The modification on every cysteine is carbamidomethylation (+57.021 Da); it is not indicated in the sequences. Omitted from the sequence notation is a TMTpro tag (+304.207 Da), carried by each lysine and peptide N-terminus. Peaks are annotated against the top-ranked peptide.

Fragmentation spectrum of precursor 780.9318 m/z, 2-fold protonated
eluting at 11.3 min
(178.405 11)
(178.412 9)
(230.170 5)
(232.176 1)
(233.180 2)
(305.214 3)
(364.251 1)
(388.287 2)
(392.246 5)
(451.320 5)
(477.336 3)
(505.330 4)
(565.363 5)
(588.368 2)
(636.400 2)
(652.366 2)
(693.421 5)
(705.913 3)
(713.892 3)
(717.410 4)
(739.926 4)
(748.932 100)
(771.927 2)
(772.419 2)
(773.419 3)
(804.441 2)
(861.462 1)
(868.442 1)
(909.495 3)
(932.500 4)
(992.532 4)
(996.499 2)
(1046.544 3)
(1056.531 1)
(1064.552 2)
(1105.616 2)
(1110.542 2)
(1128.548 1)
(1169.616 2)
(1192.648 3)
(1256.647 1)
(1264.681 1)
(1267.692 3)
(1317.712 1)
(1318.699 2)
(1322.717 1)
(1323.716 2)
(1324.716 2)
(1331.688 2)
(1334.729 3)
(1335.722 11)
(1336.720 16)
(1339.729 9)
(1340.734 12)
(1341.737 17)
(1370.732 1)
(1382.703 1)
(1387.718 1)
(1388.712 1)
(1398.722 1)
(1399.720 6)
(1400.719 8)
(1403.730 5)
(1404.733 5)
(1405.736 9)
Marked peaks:
451.320 y1
565.363 y2
636.400 y3
693.421 y4
909.495 y6
1056.531 y7
1169.616 y8
392.246 b1
505.330 b2
652.366 b3
868.442 b5
996.499 b7
1110.542 b8
992.532 y7-64
1105.616 y8-64
588.368 b3-64
717.410 b4-64
804.441 b5-64
861.462 b6-64
932.500 b7-64
1046.544 b8-64
364.251 a1
477.336 a2
748.932 p-64^2+
771.927 p-18^2+
772.419 p-17^2+
305.214 cleaved tag
Possible identities:
1. SLM[Oxidation]ESGANK, probability 90%
Modifications: oxidation on M3
Calculated mass: 1559.8474 Da
Precursor mass error: +1.0 ppm
Bonds covered: 7 of 8
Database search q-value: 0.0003
From protein: EH domain-binding protein 1-like protein 1 (EHBP1L1, Q8N3D4)
Order taken from the database: E4-S5

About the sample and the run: organism=Homo sapiens. Sample details: strain: HCT116; material: cell lysate; extract: soluble fraction after 48-58 °C heat gradient; multiplexed treatments: water control, O-acetyl-ADP-ribose, ADP-ribose, nicotinamide, NAD, AMP (1 mM each). Digestion was done with trypsin. MS2 spectra: HCD, acquired on Orbitrap Fusion Lumos.